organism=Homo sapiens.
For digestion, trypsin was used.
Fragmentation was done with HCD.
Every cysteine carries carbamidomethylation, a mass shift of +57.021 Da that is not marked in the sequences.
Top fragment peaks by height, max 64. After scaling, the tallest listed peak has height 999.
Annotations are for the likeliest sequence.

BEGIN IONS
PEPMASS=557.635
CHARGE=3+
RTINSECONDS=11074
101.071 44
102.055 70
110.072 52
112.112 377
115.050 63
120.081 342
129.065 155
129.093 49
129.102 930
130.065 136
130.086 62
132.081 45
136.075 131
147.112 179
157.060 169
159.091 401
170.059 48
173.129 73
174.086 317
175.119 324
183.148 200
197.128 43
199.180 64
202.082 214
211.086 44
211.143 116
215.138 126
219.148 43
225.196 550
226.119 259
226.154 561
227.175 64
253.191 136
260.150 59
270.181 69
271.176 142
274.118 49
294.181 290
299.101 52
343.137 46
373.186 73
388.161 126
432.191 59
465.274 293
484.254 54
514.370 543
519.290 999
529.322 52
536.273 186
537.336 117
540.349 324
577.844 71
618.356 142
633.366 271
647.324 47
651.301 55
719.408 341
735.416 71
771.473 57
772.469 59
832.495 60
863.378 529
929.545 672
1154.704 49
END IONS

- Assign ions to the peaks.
  147.11 is y1, 294.18 is y2, 519.29 is y4, 260.15 is y4^2, 618.36 is y5, 719.41 is y6, 832.50 is y7, 929.55 is y8, 465.27 is y8^2, 529.32 is y9^2, 577.84 is y10^2, 735.42 is y12^2, 202.08 is b2, 388.16 is b3, 129.10 is y1-H2O, 130.09 is y1-NH3, 633.37 is y11-H2O^2, 174.09 is a2, 183.15 is int. PI-CO, 197.13 is int. VP, 211.14 is int. PI, 215.14 is int. IT, 226.12 is int. PQ, 226.15 is int. PK, 274.12 is int. SW, 373.19 is int. PQF, 537.34 is int. PKPIT, 101.07 is immonium Q, 102.06 is immonium E, 120.08 is immonium F, 159.09 is immonium W

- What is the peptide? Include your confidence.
  - NSWEPKPITVPQFK, probability 99%

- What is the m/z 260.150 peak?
  That's y4^2 at m/z 260.150, in other words the last 4 residues (PQFK), charge 2+.